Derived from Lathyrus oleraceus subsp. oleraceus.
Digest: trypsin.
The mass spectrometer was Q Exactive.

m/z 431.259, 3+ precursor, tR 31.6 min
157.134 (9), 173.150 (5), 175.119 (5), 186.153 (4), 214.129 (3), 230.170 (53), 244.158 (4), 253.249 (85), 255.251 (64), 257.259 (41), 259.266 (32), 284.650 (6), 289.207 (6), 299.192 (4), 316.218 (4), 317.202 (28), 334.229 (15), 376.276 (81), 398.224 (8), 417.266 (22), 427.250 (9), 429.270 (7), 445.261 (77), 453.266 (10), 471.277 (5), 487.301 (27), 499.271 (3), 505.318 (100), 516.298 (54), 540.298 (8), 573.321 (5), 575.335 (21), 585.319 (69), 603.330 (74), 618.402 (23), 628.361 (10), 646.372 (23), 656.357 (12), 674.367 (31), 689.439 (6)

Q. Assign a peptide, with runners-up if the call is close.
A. [TMT6plex]-SQASALEK[TMT6plex] (near certain)

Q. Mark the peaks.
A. 505.318 y2, 376.276 y1, 445.261 b2, 603.330 b4, 585.319 b4-H2O, 516.298 b3, 230.170 whole tag, 674.367 b5, 317.202 b1, 618.402 y3, 646.372 a5, 417.266 a2, 575.335 a4, 656.357 b5-H2O, 427.250 b2-H2O, 689.439 y4, 289.207 a1, 244.158 y2-H2O²⁺, 499.271 b3-NH3

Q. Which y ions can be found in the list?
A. y1, y2, y3 and y4.

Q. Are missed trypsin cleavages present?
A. None.